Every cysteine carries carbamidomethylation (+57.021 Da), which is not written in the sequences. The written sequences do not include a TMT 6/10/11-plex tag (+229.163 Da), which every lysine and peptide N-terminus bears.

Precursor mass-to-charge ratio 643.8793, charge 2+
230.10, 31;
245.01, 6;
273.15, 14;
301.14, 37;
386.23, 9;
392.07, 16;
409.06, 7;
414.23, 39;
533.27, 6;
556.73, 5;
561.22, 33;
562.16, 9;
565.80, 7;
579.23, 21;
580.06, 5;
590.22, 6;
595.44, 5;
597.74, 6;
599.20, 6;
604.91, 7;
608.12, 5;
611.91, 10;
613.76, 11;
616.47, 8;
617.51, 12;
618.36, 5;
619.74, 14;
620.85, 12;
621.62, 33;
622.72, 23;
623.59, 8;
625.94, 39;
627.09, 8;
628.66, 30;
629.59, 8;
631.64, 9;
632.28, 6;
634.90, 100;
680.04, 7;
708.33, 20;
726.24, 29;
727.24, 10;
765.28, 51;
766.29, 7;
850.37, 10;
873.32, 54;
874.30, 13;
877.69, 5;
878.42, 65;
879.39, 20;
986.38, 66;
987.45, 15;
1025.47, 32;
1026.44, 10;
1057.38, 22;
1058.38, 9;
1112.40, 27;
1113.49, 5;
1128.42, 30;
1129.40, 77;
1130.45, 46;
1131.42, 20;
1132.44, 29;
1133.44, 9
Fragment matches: 409.06 = y3 +FSR; 579.23 = y5 +GL; 726.24 = y6 +F; 873.32 = y7 +F; 986.38 = y8 +L; 301.14 = b1 +A; 414.23 = b2 +L; 561.22 = b3 +F; 708.33 = b4 +F; 765.28 = b5 +G; 878.42 = b6 +L; 1025.47 = b7 +F; 1112.40 = b8 +S; 245.01 = y2-NH3; 392.07 = y3-NH3; 273.15 = a1; 386.23 = a2; 533.27 = a3; 850.37 = a6; 634.90 = precursor-H2O 2+; 580.06 = y5 iso1; 727.24 = y6 iso1; 766.29 = b5 iso1; 874.30 = y7 iso1; 879.39 = b6 iso1; 987.45 = y8 iso1; 1026.44 = b7 iso1; 1113.49 = b8 iso1
Likeliest peptide: ALFFGLFSR 0.99
Modifications: only the fixed ones
Chemical formula: C61[13C]4H96N13[15N]O13
Mass error: +4.2 ppm
Cleavages seen: 8 of 8
Taxon: Homo sapiens
Observed mass: 1285.744 Da

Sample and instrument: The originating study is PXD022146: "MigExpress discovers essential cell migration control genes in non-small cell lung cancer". Sample organism: Homo sapiens. Proteomes of 54 non-small cell lung cancer cell lines, classed by measured migration speed, were profiled to find genes whose expression differs between fast- and slow-migrating cells. Cell lines were multiplexed with TMT10plex together with a pooled reference, and each plex was fractionated before LC-MS. Sample details: material: cultured cells (cell lysate); medium: RPMI with 10% FBS. The digesting enzyme was trypsin. Mass spectrometer: Orbitrap Fusion Lumos. Fragmentation method: CID. Low-resolution MS/MS; allow 0.5 m/z on fragment masses.